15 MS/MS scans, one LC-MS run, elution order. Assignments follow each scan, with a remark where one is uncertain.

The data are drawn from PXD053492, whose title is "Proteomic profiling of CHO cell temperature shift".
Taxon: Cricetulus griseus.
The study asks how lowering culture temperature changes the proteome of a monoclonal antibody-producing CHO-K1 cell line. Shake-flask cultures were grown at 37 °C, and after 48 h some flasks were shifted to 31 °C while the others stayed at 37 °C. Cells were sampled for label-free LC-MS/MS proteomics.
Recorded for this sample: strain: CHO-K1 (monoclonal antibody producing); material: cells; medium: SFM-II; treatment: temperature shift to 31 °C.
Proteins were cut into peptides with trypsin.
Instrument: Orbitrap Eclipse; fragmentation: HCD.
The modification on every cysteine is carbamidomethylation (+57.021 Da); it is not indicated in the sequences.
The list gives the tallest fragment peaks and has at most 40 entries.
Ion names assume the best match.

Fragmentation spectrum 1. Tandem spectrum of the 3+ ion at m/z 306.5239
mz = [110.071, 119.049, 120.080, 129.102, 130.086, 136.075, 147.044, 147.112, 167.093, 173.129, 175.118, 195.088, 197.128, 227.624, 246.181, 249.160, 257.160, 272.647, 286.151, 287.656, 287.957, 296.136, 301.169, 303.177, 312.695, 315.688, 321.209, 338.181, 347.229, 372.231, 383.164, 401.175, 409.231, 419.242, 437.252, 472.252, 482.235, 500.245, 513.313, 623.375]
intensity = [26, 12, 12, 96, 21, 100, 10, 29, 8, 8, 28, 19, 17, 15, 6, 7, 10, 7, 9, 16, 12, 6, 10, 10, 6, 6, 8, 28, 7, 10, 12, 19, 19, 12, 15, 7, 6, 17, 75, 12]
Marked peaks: 175.12 y1 +R, 419.24 y3 +FP, 372.23 b6^2, 120.08 imm. F
Leading candidate: KLKEFPR
Confidence: 40%
Other contenders: RLSDKGLK isolated at M+1, 25%

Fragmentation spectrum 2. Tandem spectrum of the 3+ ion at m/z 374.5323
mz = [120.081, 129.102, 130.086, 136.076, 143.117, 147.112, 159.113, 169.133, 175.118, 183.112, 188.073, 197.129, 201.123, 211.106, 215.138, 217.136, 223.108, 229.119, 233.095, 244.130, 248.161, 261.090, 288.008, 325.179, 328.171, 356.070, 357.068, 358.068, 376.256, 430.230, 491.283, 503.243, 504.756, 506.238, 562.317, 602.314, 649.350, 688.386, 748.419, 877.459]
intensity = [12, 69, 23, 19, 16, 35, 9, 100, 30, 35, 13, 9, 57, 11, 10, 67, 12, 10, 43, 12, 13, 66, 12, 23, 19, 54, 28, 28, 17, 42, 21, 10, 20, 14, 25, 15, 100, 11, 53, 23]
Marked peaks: 147.11 y1 +K, 248.16 y2 +T, 376.26 y3 +K, 491.28 y4 +D, 562.32 y5 +A, 649.35 y6 +S, 325.18 y6^2, 748.42 y7 +V, 877.46 y8 +E, 504.76 y9^2 +M, 129.10 y1-H2O, 130.09 y1-NH3, 430.23 y8-H2O^2, 217.14 a2
Leading candidate: LMEVSADKTK
Confidence: 99%

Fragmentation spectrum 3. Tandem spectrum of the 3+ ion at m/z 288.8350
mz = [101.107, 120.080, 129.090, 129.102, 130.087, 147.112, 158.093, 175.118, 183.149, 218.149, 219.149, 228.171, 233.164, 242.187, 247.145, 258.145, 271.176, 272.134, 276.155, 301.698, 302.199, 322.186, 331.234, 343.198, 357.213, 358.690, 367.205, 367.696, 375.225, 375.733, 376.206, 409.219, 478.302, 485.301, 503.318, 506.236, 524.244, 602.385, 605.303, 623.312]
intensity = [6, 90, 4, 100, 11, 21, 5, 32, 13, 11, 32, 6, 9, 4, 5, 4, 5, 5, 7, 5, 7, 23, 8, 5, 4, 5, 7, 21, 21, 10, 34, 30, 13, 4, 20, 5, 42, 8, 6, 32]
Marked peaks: 175.12 y1 +R, 322.19 y2 +F, 409.22 y3 +S, 524.24 y4 +D, 623.31 y5 +V, 376.21 y6^2 +K, 242.19 b2 +LK, 158.09 y1-NH3, 506.24 y4-H2O, 605.30 y5-H2O, 367.21 y6-H2O^2, 367.70 y6-NH3^2, 228.17 int KV, 343.20 int KVD, 101.11 imm. K, 120.08 imm. F
Leading candidate: LKVDSFR
Confidence: 99%

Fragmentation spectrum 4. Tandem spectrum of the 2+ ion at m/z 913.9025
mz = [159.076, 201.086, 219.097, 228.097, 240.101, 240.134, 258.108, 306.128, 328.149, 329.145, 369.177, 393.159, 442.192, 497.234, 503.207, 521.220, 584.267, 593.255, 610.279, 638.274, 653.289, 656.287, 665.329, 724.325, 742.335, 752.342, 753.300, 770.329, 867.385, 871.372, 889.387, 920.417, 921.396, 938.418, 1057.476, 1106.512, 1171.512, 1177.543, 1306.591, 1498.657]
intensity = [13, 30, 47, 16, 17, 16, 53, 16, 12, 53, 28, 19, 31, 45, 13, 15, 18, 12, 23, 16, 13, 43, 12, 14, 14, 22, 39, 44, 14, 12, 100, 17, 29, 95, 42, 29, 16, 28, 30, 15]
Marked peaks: 219.10 y2 +AE, 306.13 y3 +S, 393.16 y4 +S, 521.22 y5 +Q, 889.39 y9, 1057.48 y11 +PA, 1171.51 y12 +N, 1498.66 y15 +PTE, 258.11 b3 +AGE, 329.15 b4 +A, 656.29 b7 +PTE, 770.33 b8 +N, 867.39 b9 +P, 938.42 b10 +A, 1106.51 b12 +PA, 1177.54 b13 +A, 1306.59 b14 +E, 201.09 y2-H2O, 503.21 y5-H2O, 871.37 y9-H2O, 240.10 b3-H2O, 638.27 b7-H2O, 753.30 b8-NH3, 920.42 b10-H2O, 921.40 b10-NH3, 742.34 a8, 159.08 int SA, 240.13 int APA, 328.15 int PTE, 369.18 int PAAE, 442.19 int PTEN, 497.23 int PAAEQ, 584.27 int PAAEQS, 610.28 int PTENPA
Leading candidate: AGEAPTENPAPAAEQSSAE
Confidence: 99%

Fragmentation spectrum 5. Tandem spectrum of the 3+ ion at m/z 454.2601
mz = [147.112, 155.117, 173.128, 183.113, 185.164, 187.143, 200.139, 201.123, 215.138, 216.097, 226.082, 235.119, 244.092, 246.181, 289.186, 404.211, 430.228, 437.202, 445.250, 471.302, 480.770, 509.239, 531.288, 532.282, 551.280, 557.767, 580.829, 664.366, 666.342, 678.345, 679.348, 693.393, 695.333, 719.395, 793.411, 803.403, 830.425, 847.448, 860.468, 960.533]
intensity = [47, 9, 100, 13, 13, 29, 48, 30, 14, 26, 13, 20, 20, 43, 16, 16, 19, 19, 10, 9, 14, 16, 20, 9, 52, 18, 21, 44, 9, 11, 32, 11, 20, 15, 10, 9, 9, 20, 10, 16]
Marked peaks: 147.11 y1 +K, 719.40 y6, 847.45 y7 +Q, 960.53 y8 +L, 480.77 y8^2, 531.29 y9^2 +T, 580.83 y10^2 +V, 201.12 b2 +TV, 830.43 y7-NH3, 183.11 b2-H2O, 173.13 a2
Leading candidate: TVVTLQDSLEKK
Confidence: 99%
Likely also present: NELFDAAK, 2+, precursor 454.23. Ions: 244.09 b2, 289.19 y3, 404.21 y4, 551.28 y5, 664.37 y6, 793.41 y7

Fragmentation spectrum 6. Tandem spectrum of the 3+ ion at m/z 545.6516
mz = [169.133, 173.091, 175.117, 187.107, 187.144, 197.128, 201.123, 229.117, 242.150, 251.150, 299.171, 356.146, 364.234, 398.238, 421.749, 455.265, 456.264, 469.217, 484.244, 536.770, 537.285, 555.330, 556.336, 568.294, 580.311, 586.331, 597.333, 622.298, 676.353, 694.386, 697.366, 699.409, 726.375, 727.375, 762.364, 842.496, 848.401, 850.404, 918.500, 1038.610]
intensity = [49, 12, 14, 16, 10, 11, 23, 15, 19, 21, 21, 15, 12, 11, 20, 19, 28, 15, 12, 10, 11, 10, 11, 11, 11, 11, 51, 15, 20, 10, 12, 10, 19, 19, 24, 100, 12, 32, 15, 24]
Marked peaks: 842.50 y7, 421.75 y7^2, 1038.61 y9 +PV, 398.24 b4, 597.33 b6 +AQ, 694.39 b7 +P, 580.31 b6-NH3, 299.17 int GLQ, 356.15 int PEE, 568.29 int PEEIV
Leading candidate: VGLQAQPVPEEIVKK
Confidence: 85%
Other contenders: TAKPQAQPERRKPK, 5%

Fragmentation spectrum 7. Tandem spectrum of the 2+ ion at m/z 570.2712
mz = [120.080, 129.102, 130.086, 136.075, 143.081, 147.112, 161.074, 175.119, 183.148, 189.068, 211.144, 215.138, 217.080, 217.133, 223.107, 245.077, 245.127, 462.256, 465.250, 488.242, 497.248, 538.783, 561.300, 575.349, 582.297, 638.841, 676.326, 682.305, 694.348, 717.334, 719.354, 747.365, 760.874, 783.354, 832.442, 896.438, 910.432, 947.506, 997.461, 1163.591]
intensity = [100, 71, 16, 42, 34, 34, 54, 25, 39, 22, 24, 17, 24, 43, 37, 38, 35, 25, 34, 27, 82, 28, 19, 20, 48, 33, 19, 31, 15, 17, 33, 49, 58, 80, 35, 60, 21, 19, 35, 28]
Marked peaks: 147.11 y1 +K, 561.30 y4 +VWE, 676.33 y5 +D, 747.37 y6 +A, 910.43 y7 +Y, 997.46 y8 +S, 143.08 b2 +AA, 129.10 y1-H2O, 130.09 y1-NH3, 136.08 imm. Y
Leading candidate: AASYADVWEK
Confidence: 99%

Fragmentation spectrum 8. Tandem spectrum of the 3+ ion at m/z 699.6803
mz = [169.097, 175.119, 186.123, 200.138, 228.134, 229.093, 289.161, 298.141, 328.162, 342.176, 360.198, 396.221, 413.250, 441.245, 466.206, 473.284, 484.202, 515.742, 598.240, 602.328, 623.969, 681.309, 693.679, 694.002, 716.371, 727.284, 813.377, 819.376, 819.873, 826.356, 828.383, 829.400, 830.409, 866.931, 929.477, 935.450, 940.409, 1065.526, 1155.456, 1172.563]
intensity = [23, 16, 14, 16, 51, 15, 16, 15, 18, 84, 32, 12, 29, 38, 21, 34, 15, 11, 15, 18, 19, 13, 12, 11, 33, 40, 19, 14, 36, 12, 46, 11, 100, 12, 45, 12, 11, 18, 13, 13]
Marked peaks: 866.93 y16^2, 935.45 y17^2 +H, 623.97 y17^3, 228.13 b2 +NL, 681.31 b13^2, 819.38 b15^2 +IY, 360.20 y6-NH3^2, 200.14 a2, 693.68 precursor-H2O^3, 694.00 precursor-NH3^3
Leading candidate: NLHDALSGHTSNNIYEAIK
Confidence: 60%
Likely also present: INNVPAEGENEVNNELANR, 3+, precursor 699.34. Ions: 175.12 y1, 289.16 y2, 342.18 b3, 441.25 b4, 830.41 y7, 929.48 y8, 1172.56 y10

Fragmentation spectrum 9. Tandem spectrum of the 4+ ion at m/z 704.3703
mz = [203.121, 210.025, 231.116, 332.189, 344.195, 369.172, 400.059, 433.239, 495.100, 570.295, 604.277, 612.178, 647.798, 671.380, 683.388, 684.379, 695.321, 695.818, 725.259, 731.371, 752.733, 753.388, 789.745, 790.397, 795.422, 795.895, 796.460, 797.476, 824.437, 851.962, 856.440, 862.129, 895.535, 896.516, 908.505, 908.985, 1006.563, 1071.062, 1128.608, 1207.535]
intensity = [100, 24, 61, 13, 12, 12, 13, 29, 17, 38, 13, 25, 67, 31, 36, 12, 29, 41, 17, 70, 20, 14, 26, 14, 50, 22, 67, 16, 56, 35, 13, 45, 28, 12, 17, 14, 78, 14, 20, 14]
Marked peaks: 731.37 y13^2, 795.42 y14^2 +K, 851.96 y15^2 +I, 908.51 y16^2 +I, 1006.56 y18^2 +PV, 671.38 y18^3, 1128.61 y20^2 +DE, 752.73 y20^3, 824.44 y22^3 +SQ, 862.13 y23^3 +L, 231.12 b2 +MV, 344.20 b3 +L, 203.12 a2
Leading candidate: MVLSQDEPVIIKPMPGRPNTQNPPR
Confidence: 90%

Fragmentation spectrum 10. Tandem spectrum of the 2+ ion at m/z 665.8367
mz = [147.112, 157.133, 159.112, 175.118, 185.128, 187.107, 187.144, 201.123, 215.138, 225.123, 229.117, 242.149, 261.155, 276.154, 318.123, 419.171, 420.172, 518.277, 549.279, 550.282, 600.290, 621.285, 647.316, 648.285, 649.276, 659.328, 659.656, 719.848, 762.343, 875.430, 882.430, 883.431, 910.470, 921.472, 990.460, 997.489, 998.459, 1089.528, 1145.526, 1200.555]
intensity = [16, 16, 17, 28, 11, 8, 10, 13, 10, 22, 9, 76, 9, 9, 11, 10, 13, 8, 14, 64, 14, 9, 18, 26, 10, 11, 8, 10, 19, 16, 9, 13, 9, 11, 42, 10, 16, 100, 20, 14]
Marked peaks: 147.11 y1 +K, 276.15 y2 +E, 518.28 y4 +LE, 647.32 y5 +E, 762.34 y6 +D, 875.43 y7 +L, 990.46 y8 +D, 1089.53 y9 +V, 242.15 b2 +LQ, 1200.56 y10-NH3, 600.29 y10-H2O^2, 225.12 b2-NH3, 201.12 int DL-CO, 229.12 int DL
Leading candidate: LQVDLDELEEK
Confidence: 99%

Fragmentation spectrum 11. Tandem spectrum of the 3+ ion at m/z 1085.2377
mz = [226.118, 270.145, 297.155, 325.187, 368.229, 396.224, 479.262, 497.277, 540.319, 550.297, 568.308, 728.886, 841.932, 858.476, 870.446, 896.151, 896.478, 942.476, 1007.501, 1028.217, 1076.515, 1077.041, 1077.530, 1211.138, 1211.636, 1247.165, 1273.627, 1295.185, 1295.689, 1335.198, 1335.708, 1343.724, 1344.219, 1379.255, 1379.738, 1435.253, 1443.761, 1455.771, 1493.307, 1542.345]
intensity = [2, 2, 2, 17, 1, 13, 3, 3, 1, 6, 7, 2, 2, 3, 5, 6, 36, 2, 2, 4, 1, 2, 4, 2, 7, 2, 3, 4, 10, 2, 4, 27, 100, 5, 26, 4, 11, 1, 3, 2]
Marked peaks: 1455.77 y14, 1211.14 y23^2, 1295.19 y25^2 +PA, 1343.72 y26^2 +P, 1379.26 y27^2 +A, 270.15 b3 +TAP, 497.28 b5 +VQ, 568.31 b6 +A, 1335.20 y26-NH3^2, 479.26 b5-H2O, 550.30 b6-H2O, 540.32 a6, 1295.69 y25^2 iso1, 1335.71 y26-NH3^2 iso1
Leading candidate: TAPVQAPPAPVLVTETPEPAMPSGVYRPPGAR
Confidence: 60%

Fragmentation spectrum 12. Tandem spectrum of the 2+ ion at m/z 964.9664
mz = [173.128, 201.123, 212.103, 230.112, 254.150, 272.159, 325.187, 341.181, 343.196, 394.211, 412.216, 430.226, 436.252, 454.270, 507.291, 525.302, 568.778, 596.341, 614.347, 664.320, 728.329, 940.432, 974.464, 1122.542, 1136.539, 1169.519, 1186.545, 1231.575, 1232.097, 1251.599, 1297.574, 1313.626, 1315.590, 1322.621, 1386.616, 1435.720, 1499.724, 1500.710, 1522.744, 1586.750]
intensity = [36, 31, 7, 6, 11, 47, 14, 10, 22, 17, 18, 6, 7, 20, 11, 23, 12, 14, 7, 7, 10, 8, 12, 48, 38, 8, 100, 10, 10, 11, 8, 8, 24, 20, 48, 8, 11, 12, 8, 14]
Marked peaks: 728.33 y6, 974.46 y8 +FV, 1186.55 y10 +PD, 1315.59 y11 +E, 1386.62 y12 +A, 1499.72 y13 +L, 1586.75 y14 +S, 201.12 b2 +SL, 272.16 b3 +A, 343.20 b4 +A, 430.23 b5 +S, 614.35 b7 +LA, 1122.54 y10-CH4SO, 1169.52 y10-NH3, 1297.57 y11-H2O, 1322.62 y12-CH4SO, 1522.74 y14-CH4SO, 254.15 b3-H2O, 325.19 b4-H2O, 412.22 b5-H2O, 525.30 b6-H2O, 596.34 b7-H2O, 1500.71 b15-CH4SO, 173.13 a2, 212.10 int AAS-H2O, 230.11 int AAS
Leading candidate: SLAASLAEPDFVM[+15.9949]TDFAK
Confidence: 99%

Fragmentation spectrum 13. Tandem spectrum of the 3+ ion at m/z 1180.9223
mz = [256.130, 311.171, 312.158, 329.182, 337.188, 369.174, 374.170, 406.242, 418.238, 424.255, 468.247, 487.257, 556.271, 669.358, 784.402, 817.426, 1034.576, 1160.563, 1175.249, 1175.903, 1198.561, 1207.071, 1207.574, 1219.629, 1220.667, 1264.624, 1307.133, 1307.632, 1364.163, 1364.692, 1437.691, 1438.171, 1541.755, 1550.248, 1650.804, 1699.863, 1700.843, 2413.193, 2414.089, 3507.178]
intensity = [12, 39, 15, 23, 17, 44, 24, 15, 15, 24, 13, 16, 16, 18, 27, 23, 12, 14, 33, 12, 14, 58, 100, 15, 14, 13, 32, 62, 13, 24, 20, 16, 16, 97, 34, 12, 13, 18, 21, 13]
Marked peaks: 418.24 y3 +KDR, 817.43 y6 +NWV, 1160.56 y9 +IDD, 1207.07 y21^2, 1307.13 y23^2 +SL, 1550.25 y27^2, 329.18 b3 +QLS, 1198.56 y21-NH3^2, 1541.76 y27-NH3^2, 311.17 b3-H2O, 312.16 b3-NH3, 424.26 b4-H2O, 1175.25 precursor-NH3^3, 374.17 int PEF, 487.26 int LPEF, 1207.57 y21^2 iso1, 1307.63 y23^2 iso1
Leading candidate: QLSLPEFISLPVGTVENQQGQDIDDNWVKDR
Confidence: 60%

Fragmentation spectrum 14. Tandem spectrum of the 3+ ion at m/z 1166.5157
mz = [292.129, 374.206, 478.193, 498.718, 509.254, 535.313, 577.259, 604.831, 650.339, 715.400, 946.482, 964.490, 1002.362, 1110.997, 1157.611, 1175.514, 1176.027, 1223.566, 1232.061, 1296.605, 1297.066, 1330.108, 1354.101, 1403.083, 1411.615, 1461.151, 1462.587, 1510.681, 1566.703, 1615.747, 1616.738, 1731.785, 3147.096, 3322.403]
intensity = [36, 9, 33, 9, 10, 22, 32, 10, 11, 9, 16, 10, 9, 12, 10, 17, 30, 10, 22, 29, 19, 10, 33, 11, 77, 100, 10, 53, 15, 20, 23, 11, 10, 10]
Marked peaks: 535.31 y4, 650.34 y5 +D, 1111.00 y19^2, 1175.51 y20^2 +E, 1232.06 y21^2 +I, 1296.61 y22^2 +E, 1354.10 y23^2 +D, 1411.62 y24^2 +D, 1461.15 y25^2 +V, 1510.68 y26^2 +V, 478.19 b4, 577.26 b5 +V, 1223.57 y21-NH3^2, 1403.08 y24-NH3^2, 292.13 int YQ
Leading candidate: ADYQVVDDEIEANVEEIEANEEDIDDGFRR
Confidence: 90%

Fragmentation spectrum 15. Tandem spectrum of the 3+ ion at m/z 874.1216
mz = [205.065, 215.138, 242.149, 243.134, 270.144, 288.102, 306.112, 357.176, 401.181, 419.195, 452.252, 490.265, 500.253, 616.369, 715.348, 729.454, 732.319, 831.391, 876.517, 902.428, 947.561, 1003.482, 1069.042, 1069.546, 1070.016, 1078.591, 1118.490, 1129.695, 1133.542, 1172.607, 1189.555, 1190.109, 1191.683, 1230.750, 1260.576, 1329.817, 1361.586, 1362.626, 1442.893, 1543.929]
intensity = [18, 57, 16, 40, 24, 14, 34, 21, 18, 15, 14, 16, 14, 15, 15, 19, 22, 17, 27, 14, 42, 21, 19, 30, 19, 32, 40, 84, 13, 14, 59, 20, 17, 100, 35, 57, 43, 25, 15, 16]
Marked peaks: 616.37 y5, 729.45 y6 +L, 876.52 y7 +F, 947.56 y8 +A, 1078.59 y9 +M, 1191.68 y10 +L, 1069.04 y18^2, 243.13 b2 +EI, 715.35 b12^2, 215.14 a2, 357.18 int LQD, 1069.55 y18^2 iso1
Leading candidate: EILQDQETSKEQLMAFLENLLK
Confidence: 90%